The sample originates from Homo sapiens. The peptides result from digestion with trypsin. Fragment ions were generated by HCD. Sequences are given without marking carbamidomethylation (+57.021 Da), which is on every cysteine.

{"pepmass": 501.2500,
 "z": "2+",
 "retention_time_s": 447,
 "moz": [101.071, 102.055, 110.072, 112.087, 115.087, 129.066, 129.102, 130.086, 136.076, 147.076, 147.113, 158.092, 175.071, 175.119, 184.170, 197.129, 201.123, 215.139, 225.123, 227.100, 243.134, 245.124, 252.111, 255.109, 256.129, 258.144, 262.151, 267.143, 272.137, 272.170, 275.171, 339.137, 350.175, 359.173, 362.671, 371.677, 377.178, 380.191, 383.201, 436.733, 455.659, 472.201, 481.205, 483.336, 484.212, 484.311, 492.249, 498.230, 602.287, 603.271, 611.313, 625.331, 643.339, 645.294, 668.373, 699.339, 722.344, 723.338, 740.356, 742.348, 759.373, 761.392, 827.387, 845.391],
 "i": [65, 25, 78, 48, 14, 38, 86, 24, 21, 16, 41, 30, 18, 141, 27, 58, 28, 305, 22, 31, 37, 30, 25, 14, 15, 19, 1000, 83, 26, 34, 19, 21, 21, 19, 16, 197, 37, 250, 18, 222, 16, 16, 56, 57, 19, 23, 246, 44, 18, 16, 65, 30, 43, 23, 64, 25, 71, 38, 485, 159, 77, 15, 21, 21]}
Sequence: [+43.0058]-MSELVHSR
Confidence in the match: 0.35
Measured neutral mass: 1000.485 Da
Fragment ions:
175.119 y1
262.151 y2
603.271 b5
827.387 b7
158.092 y1-NH3
245.124 y2-NH3
492.249 parent-H2O 2+
102.055 imm(E)
110.072 imm(H)
112.087 imm(R-NH3)